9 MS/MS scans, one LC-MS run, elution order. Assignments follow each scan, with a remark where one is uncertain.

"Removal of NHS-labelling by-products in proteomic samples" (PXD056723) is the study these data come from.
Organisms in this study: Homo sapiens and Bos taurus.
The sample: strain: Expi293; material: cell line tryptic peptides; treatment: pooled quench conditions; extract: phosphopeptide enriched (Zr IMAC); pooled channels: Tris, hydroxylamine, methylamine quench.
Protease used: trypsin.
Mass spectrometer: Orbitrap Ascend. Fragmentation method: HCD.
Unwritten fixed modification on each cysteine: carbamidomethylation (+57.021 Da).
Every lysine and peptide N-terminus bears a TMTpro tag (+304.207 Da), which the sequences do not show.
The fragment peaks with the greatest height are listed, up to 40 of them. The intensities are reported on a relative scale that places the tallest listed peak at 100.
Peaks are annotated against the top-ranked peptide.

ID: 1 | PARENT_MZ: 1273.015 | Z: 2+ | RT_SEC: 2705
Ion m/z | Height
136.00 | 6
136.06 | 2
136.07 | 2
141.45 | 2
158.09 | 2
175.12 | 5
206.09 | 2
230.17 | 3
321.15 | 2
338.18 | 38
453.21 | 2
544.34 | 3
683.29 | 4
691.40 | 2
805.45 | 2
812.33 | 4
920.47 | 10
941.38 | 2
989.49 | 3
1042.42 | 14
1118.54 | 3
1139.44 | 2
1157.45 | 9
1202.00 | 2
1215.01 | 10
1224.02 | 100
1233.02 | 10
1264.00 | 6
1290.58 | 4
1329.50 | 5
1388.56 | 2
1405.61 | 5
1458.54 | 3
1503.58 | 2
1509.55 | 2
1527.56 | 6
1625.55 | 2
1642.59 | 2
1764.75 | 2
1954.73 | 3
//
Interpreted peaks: -
Top hit: not identified

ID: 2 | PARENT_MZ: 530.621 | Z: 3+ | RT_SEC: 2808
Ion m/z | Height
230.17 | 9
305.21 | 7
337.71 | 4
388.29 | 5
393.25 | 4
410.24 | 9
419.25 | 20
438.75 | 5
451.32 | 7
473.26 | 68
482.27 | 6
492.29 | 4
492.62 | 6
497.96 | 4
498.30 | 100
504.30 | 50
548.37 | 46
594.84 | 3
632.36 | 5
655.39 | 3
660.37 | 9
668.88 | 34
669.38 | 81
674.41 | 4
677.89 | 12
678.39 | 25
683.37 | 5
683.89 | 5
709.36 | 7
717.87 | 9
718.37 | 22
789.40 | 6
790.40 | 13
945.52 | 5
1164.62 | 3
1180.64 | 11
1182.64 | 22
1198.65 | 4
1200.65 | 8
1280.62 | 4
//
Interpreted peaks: -
Top hit: unknown

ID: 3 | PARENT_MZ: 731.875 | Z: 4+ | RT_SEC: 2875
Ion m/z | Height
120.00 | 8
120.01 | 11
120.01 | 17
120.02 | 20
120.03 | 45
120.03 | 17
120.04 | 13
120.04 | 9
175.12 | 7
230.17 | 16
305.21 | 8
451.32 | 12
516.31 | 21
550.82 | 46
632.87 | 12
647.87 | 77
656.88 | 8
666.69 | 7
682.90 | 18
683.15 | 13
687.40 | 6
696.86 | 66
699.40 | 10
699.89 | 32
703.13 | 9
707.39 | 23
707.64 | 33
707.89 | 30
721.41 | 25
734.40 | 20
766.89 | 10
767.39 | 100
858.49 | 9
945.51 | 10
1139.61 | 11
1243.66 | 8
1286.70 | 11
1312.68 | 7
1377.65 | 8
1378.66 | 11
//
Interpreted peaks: -
Top hit: no reliable match

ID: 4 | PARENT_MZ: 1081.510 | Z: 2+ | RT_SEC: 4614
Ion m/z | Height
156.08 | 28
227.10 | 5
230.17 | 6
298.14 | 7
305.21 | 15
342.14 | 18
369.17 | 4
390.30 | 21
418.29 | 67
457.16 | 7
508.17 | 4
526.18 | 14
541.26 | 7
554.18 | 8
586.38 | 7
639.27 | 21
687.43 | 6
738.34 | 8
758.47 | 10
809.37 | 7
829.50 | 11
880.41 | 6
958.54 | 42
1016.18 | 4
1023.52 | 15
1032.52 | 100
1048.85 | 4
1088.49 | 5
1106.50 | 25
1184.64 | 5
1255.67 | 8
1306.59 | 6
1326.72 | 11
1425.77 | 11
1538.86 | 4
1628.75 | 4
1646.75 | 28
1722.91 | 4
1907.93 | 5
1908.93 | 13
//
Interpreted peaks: -
Top hit: no peptide assigned

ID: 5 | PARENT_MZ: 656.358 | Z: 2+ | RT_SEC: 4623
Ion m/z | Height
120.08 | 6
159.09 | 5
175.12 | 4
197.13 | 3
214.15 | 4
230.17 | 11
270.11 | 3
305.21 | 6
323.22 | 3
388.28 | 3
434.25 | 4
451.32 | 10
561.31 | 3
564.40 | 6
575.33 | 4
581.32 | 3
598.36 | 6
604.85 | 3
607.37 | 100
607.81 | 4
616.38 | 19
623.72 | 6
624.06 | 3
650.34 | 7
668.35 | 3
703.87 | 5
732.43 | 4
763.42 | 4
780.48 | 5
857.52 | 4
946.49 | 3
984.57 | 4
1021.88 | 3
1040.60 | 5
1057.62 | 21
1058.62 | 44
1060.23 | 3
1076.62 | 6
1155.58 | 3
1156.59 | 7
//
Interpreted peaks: {"175.12": "y1", "616.38": "y5", "434.25": "b1", "581.32": "b2", "598.36": "y5-H2O", "668.35": "a3", "120.08": "F immonium"}
Top hit: EFDSQILR
Certainty: about even, 45%
Alternatives: anything else (about even, 55%)

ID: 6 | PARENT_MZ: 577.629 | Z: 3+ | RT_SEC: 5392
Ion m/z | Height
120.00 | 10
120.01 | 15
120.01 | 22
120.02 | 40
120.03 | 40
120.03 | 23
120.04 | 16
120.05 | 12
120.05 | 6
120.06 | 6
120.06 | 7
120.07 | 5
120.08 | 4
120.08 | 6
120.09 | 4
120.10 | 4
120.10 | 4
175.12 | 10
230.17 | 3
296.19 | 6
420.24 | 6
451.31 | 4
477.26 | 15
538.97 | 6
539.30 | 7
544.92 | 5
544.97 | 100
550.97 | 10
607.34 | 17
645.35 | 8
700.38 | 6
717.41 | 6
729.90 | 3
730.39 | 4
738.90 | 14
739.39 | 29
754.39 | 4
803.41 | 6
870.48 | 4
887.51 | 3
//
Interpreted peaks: {"175.12": "y1", "296.19": "y4^2+", "420.24": "b1", "477.26": "b2", "645.35": "b4", "803.41": "b6", "717.41": "y6-H3PO4", "887.51": "y8-H3PO4", "607.34": "y12-H3PO4^2+", "729.90": "b12-H3PO4^2+", "544.97": "p-H3PO4^3+", "120.08": "F immonium"}
Top hit: DGPATGLGS[Phospho]FLRR
Certainty: almost certain, 98%
Formula: C66[13C]7H121N20[15N]2O24P; Explained intensity: 37%; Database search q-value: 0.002; Protein's organism: Homo sapiens

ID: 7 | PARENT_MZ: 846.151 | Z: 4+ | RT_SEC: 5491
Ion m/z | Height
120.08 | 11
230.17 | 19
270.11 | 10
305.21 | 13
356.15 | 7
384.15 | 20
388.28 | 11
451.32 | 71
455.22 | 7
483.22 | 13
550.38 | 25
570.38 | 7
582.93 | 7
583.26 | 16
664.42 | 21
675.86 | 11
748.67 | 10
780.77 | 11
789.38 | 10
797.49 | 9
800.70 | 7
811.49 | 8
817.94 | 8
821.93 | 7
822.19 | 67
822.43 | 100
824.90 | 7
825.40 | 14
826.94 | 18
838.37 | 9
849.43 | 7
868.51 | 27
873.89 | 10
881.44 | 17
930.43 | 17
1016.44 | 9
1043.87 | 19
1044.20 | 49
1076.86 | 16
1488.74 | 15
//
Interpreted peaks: {"451.32": "y1", "550.38": "y2", "664.42": "y4", "811.49": "y5", "120.08": "F immonium", "305.21": "whole tag"}
Top hit: LM[Oxidation]Y[Phospho]EHNLQRTACNMTYGSFGGVK
Certainty: about even, 45%
Alternatives: anything else (about even, 55%)

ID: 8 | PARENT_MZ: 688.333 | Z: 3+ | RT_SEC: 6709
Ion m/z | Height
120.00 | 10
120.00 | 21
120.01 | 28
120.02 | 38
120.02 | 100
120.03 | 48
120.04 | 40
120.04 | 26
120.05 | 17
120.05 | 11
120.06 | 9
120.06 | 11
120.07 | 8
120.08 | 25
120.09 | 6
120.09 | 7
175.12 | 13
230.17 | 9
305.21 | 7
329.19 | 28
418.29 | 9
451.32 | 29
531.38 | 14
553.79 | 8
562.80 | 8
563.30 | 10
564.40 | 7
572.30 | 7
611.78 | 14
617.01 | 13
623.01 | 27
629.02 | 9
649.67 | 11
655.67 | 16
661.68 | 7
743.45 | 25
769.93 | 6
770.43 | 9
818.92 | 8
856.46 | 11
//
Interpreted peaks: {"175.12": "y1", "329.19": "y3", "418.29": "b1", "531.38": "b2", "743.45": "b4", "611.78": "y11-H3PO4^2+", "818.92": "b12-H3PO4^2+", "655.67": "p-H3PO4^3+", "120.08": "F immonium", "305.21": "whole tag"}
Top hit: LIPDFPVARS[Phospho]SS[Phospho]PGR
Certainty: less likely, 35%
Alternatives: LIPDFPVARSS[Phospho]S[Phospho]PGR (less likely, 30%); LIPDFPVARS[Phospho]S[Phospho]SPGR (less likely, 5%); anything else (less likely, 30%)

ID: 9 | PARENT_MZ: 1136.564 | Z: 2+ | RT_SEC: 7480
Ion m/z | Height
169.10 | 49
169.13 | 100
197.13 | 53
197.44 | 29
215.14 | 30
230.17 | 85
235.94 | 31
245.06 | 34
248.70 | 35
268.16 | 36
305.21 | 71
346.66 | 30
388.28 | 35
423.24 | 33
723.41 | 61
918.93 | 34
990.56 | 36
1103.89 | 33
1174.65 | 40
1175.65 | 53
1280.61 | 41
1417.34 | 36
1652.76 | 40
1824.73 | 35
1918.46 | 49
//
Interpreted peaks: -
Top hit: no confident match